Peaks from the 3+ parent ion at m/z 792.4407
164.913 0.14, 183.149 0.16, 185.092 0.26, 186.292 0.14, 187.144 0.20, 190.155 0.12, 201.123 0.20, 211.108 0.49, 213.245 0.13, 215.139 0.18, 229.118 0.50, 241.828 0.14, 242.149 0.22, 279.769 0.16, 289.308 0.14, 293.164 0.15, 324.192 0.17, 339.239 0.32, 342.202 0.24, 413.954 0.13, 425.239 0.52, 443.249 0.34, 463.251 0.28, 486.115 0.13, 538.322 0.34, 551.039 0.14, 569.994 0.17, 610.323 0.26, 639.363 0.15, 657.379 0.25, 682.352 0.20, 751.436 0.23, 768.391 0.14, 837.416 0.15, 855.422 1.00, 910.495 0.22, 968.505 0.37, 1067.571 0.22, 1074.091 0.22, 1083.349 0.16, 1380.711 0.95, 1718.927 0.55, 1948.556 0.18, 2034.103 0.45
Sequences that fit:
  [+26.0157]-TTLTLTPLKPTDVLSSAFGGTTK	90%
Mods: an acetaldehyde adduct on the N-terminus
Calculated monoisotopic mass: 2374.2995 Da
Error: +0.3 ppm
Explained intensity: 74%
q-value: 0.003
Source protein: Uncharacterized protein (NVIE_016740, A0A060HS03)
Residues: 904-926
Taxon: Nitrososphaera viennensis
Residues whose order the peaks leave open: T1-T2, P7-K9, P10-D12, S16-A17, G19-K23
Matched peaks: 855.422 = y9; 1380.711 = y14; 1718.927 = y17; 425.239 = b4-H2O; 229.118 = b2; 211.108 = b2-H2O; 2034.103 = y20; 968.505 = y10; 538.322 = b5-H2O; 443.249 = b4; 339.239 = int PLK; 463.251 = y5; 610.323 = y6; 657.379 = b6; 342.202 = b3; 1074.091 = y21^2; 910.495 = y18^2; 1067.571 = y11; 187.144 = int TL-CO; 201.123 = a2; 215.139 = int TL; 324.192 = b3-H2O; 837.416 = y9-H2O; 639.363 = b6-H2O; 768.391 = y8

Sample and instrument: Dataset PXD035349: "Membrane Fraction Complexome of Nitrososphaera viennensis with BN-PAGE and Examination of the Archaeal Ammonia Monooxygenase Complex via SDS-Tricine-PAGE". The material is from Nitrososphaera viennensis EN76. Experimental condition: strain: EN76; material: membrane fraction; medium: freshwater medium with ammonium chloride and pyruvate; setting: continuous bioreactor culture; extract: n-dodecyl-beta-D-maltoside solubilised membrane proteins, gel bands. Digest: trypsin. Note that the instrument was Q Exactive HF. The software merged each recognised isotope cluster into one peak at charge 1.